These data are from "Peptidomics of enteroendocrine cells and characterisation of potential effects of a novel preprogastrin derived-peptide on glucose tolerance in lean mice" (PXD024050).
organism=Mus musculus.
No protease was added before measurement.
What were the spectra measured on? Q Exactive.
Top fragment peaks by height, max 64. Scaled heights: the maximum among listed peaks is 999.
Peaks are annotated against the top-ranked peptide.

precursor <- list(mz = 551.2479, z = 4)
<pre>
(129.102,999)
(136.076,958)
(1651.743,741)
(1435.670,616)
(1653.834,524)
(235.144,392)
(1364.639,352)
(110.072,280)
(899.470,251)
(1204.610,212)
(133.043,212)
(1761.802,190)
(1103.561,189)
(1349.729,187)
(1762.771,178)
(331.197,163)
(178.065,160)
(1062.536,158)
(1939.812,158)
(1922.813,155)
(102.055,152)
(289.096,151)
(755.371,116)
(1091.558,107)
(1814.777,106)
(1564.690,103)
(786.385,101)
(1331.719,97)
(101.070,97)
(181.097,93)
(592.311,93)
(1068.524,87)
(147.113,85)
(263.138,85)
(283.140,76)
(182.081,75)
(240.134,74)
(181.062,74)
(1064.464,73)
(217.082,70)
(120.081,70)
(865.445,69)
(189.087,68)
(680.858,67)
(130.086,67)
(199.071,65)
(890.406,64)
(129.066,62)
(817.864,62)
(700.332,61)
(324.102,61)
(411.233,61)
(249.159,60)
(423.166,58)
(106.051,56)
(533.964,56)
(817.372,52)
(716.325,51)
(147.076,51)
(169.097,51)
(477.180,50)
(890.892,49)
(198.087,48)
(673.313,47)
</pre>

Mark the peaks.
147.113: y1+ +K | 331.197: y3+ +PS | 865.445: y7+ | 1103.561: y9+ +TH | 1204.610: y10+ +T | 1364.639: y11+ +C(cam) | 1435.670: y12+ +A | 1564.690: y13+ +E | 1651.743: y14+ +S | 890.406: y15++ +Q | 1939.812: y16+ +C(cam) | 263.138: b2+ +VY | 423.166: b3+ +C(cam) | 129.102: y1-H2O+ | 130.086: y1-NH3+ | 817.372: y14-H2O++ | 817.864: y14-NH3++ | 1761.802: y15-H2O+ | 1762.771: y15-NH3+ | 1922.813: y16-NH3+ | 235.144: a2+ | 189.087: internal SE-CO | 199.071: internal SE-H2O | 217.082: internal SE | 289.096: internal C(cam)Q | 324.102: internal YC(cam) | 101.070: immonium Q | 102.055: immonium E | 110.072: immonium H | 133.043: immonium C(cam) | 136.076: immonium Y

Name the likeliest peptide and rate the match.
VYC(cam)QSEAC(cam)TTHTRYNPSK (99%)

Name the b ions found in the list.
b2 and b3.

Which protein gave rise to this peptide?
Gastricsin (Pgc, Q9D7R7), residues 105 to 122.

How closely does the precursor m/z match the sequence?
The error is -0.2 ppm, given a calculated m/z of 551.2480.